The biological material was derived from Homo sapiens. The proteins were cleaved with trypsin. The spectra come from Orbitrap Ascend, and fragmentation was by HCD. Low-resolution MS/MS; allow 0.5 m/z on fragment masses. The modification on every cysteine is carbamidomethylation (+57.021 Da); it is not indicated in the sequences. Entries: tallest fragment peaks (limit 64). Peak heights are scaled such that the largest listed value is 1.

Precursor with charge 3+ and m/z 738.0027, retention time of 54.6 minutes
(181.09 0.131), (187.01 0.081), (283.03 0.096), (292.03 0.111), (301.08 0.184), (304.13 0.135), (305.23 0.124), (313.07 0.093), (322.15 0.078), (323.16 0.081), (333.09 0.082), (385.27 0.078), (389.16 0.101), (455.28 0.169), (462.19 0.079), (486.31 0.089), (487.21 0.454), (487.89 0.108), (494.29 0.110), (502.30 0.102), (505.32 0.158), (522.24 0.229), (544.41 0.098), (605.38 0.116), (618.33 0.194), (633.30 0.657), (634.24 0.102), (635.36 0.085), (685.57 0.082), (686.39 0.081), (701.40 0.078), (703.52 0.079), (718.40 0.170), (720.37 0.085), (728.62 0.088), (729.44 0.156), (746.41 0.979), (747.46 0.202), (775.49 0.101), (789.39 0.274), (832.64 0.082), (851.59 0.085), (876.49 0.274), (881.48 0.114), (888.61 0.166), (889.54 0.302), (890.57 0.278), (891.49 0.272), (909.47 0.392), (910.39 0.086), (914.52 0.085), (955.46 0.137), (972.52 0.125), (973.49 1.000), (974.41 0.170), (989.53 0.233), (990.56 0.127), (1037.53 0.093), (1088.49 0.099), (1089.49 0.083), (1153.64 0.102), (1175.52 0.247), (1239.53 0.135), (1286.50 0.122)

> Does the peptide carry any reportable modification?
Yes, modified as follows: a heavy SILAC label on K19.

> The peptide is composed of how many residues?
Peptide length = 19 residues.

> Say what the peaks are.
455.28 y_4, 618.33 y_5, 789.39 y_7, 876.49 y_8, 973.49 y_9, 487.21 y_9 2+, 1088.49 y_10, 1175.52 y_11, 301.08 b_2, 505.32 b_4, 633.30 b_5, 746.41 b_6, 909.47 b_7, 1037.53 b_8, 1239.53 b_10, 955.46 y_9-H2O, 703.52 b_12-H2O 2+, 718.40 a_6, 881.48 a_7, 634.24 b_5 isotope, 747.46 b_6 isotope, 910.39 b_7 isotope, 974.41 y_9 isotope, 1089.49 y_10 isotope

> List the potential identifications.
HYGFQLYQSDPSGNYGGWK(+8)
Est. probability: 0.99

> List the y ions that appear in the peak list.
y4, y5, y7, y8, y9, y10 and y11.

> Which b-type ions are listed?
b2, b4, b5, b6, b7, b8 and b10.

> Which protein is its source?
Proteasome subunit alpha type-4 (PSMA4, P25789), residues 142 to 160.